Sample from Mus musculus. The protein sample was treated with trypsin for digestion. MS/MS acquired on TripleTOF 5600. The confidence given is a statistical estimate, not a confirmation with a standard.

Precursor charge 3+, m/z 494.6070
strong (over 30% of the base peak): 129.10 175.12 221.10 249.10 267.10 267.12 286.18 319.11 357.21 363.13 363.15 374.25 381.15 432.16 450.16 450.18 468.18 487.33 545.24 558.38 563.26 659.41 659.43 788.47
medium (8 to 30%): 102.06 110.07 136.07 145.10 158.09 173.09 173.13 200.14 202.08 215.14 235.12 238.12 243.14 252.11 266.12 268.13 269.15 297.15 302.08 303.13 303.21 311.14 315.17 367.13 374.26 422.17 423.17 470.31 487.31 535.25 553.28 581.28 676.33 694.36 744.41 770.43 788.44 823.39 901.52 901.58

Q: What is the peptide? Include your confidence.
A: EHNSILETALAKR
Reliability: very high
Close rivals: none close

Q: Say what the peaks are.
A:
- y4, 487.33
- b2-H2O, 249.10
- y1, 175.12
- y5, 558.38
- y3, 374.25
- y7, 788.47
- b4-H2O, 450.18
- b4, 468.18
- b2, 267.10
- b3, 381.15
- b5-H2O, 563.26
- b3-H2O, 363.15
- y6, 659.41
- AK internal, 200.14
- NSI-H2O internal, 297.15
- a1, 102.06
- b5, 581.28
- imm H, 110.07
- y4-NH3, 470.31
- b6-H2O, 676.33
- y2, 303.21
- HN internal, 252.11
- b6, 694.36
- b7, 823.39
- NSI internal, 315.17
- y1-NH3, 158.09